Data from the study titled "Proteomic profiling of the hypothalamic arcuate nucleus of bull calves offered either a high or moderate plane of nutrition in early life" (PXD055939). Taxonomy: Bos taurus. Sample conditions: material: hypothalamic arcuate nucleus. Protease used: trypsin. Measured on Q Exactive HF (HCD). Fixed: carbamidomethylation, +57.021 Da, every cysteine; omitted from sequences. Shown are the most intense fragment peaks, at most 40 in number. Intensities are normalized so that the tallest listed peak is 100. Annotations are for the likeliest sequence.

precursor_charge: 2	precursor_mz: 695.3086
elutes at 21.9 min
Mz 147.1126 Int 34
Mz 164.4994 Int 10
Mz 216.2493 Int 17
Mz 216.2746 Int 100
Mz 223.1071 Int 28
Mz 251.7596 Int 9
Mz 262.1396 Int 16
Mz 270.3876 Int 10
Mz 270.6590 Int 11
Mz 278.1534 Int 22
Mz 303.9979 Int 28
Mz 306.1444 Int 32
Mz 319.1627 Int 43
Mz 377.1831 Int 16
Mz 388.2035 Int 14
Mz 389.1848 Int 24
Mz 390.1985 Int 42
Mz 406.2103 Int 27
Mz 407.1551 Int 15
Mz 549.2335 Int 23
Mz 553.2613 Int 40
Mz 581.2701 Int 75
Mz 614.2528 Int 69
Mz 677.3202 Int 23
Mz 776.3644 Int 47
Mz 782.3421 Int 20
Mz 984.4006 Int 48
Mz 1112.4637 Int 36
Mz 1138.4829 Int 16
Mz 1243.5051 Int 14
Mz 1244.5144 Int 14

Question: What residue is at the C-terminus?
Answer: Lysine, K.

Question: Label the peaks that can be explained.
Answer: y1 +K (147.1126); y2 +M (278.1534); y3 +Q (406.2103); y7 (776.3644); y10++ +NRD (581.2701); b5 (614.2528); b7 +PA (782.3421); b9 +SD (984.4006); b10 +Q (1112.4637); b11 +M (1243.5051); y3-H2O (388.2035); y3-NH3 (389.1848); b11 isotope (1244.5144)

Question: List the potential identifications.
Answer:
- [Acetyl]-ADNRDPASDQMK: 0.99

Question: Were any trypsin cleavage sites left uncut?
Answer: 1: after R4.

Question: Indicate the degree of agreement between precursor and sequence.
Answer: The theoretical value, m/z 695.3068, yields a relative error of +2.6 ppm.

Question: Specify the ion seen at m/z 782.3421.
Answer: The ion b7 accounts for m/z 782.3421: the first 7 residues (ADNRDPA), charge 1+.

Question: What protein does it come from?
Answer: Catalase (CAT, P00432), residues 2 to 13.